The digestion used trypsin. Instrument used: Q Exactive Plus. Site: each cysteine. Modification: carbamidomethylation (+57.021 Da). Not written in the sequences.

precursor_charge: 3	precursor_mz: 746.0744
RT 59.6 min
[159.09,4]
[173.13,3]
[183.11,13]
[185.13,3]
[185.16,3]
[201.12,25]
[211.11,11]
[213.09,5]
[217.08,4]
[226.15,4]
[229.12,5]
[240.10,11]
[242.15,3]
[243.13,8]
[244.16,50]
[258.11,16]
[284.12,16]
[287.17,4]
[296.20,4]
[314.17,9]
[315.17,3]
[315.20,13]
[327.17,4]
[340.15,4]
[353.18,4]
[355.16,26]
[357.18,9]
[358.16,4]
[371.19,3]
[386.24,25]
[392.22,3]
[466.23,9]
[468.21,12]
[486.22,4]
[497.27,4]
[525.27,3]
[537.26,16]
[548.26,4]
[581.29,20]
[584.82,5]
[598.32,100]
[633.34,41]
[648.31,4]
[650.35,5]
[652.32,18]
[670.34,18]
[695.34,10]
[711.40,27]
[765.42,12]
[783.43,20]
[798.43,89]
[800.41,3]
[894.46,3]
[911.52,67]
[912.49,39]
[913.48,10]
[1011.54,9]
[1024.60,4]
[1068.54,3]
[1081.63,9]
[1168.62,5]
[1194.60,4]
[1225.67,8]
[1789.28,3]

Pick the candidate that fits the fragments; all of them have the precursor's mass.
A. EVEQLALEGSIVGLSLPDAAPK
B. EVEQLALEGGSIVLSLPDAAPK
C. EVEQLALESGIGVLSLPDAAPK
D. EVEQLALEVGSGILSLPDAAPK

D fits best.

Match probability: 0.99
Peak annotations:
  185.13 internal-LA
  201.12 a2
  211.11 b2-H2O
  213.09 internal-PD
  226.15 y2-H2O
  229.12 b2
  240.10 internal-EQ-H2O
  242.15 internal-QL
  243.13 internal-LE
  244.16 y2
  258.11 internal-EQ
  284.12 internal-PDA
  314.17 internal-ALE
  315.20 y3
  340.15 b3-H2O
  353.18 internal-EQL-H2O
  355.16 internal-PDAA
  357.18 internal-VEQ
  358.16 b3
  371.19 internal-EQL
  386.24 y4
  468.21 b4-H2O
  486.22 b4
  581.29 b5-H2O
  598.32 y6
  652.32 b6-H2O
  670.34 b6
  711.40 y7
  783.43 b7
  798.43 y8
  894.46 b8-H2O
  911.52 y9
  1011.54 b9
  1024.60 y10
  1068.54 b10
  1081.63 y11
  1194.60 b12-H2O
  1225.67 y13